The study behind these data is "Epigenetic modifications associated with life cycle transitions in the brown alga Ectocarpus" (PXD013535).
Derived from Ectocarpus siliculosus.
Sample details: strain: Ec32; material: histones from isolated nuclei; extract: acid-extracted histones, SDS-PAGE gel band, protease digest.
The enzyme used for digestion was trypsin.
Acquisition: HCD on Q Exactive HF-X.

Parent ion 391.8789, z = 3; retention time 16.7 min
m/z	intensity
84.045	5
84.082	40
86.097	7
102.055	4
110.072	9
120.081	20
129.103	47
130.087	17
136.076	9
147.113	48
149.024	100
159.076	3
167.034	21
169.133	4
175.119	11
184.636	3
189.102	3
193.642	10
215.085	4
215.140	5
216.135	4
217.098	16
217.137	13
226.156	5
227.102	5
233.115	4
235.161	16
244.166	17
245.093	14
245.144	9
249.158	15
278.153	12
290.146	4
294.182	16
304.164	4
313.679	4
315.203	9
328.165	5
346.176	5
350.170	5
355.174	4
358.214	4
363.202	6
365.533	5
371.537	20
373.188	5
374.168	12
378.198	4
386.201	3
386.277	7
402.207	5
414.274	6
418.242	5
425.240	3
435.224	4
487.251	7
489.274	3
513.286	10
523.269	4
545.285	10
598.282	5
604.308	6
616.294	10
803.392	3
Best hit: KQ[Deamidated]LAQDAKDR
Chance of being right: 90%
Close rivals: none
Molecular formula: C48H84N16O18
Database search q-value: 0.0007
Source protein: Uncharacterized protein (Esi_0220_0024, D8LIM9)
Protein positions: 125-134
Measured neutral mass: 1172.615 Da
Fragment annotation: 175.12 (y1); 290.15 (y2); 418.24 (y3); 489.27 (y4); 245.14 (y4(2+)); 604.31 (y5); 402.21 (y7(2+)); 523.27 (y9(2+)); 425.24 (b4-NH3); 386.20 (precursor-NH3(3+)); 84.05 (imm Q-NH3); 84.08 (imm K-NH3); 86.10 (imm L/I)